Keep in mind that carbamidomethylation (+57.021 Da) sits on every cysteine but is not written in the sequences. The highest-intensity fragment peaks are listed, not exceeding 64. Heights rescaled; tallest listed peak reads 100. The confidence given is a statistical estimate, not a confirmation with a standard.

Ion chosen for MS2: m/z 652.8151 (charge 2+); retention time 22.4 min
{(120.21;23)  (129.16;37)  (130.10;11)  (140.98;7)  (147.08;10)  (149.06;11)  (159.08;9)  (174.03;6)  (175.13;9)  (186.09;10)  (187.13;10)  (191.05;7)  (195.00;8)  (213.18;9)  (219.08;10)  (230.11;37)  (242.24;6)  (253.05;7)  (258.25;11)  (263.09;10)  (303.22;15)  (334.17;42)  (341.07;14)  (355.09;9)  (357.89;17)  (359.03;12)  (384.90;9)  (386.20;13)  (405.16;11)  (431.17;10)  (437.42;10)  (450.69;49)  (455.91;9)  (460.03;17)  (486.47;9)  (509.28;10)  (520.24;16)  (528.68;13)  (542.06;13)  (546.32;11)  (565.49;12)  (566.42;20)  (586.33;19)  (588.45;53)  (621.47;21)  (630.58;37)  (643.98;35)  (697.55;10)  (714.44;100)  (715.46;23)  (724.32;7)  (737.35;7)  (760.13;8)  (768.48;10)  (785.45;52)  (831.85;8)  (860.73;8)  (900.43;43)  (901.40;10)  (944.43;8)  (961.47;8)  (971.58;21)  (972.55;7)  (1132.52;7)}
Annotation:
- 147.08: y1 +K
- 303.22: y2 +R
- 546.32: y4 +QD
- 714.44: y6 +PA
- 357.89: y6++
- 785.45: y7 +A
- 900.43: y8 +D
- 450.69: y8++
- 971.58: y9 +A
- 486.47: y9++
- 187.13: b2 +AD
- 334.17: b3 +F
- 405.16: b4 +A
- 520.24: b5 +D
- 129.16: y1-H2O
- 159.08: a2
- 643.98: p-H2O++
- 120.21: imm F
- 715.46: y6 13C
- 901.40: y8 13C
- 972.55: y9 13C
Candidate peptides:
1) ADFADAPAQDRK (prob. 99%)
Modifications: none | Elemental formula: C55H85N17O20 | Bond coverage: 8 of 11 | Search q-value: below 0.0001 | Neutral mass: 1303.616 Da

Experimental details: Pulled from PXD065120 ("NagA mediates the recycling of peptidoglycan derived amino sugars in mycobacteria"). The biological source of the sample is Mycolicibacterium smegmatis. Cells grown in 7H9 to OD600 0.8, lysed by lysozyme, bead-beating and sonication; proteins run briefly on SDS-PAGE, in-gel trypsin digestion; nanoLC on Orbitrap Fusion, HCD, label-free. Experimental condition: material: whole cells; medium: Middlebrook 7H9; time: mid-exponential phase (OD600 0.8); genotype: nagA deletion mutant. The digest was prepared with trypsin. Instrument = Orbitrap Fusion. Expect fragment mass errors of up to 0.5 m/z.